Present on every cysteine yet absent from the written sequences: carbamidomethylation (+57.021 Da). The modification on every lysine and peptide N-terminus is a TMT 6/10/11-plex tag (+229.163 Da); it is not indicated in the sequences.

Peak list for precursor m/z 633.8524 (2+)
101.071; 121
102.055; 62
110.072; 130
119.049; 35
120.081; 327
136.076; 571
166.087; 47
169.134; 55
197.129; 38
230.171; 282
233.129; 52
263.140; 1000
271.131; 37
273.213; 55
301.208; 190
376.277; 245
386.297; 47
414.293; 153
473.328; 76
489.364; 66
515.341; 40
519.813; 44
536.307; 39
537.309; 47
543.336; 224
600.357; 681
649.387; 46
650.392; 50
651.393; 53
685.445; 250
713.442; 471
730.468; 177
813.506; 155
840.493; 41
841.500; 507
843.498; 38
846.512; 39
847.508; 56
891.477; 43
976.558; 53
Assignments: 166.09 = y1 +F, 263.14 = y2 +P, 301.21 = b1 +A, 414.29 = b2 +L, 543.34 = b3 +E, 600.36 = b4 +G, 713.44 = b5 +L, 841.50 = b6 +Q, 273.21 = a1, 386.30 = a2, 515.34 = a3, 685.45 = a5, 813.51 = a6, 101.07 = imm Q, 102.06 = imm E, 120.08 = imm F, 136.08 = imm Y, 230.17 = whole tag
Top hit: ALEGLQYPF 99%
Calculated mass: 1265.6859 Da
Error: +3.4 ppm
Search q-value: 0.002
Protein match: Nidogen-1 (NID1, P14543)
Residues: 1146-1154
Species: Homo sapiens
Cleavage: one end was not made by the enzyme

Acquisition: This one is from Homo sapiens. Sample details: run type: fraction series; material: synovial tissue; mixed groups: rheumatoid arthritis pools and osteoarthritis pools; extract: high pH reversed-phase peptide fraction. Digestion: trypsin. Instrument and fragmentation method: Q Exactive, HCD.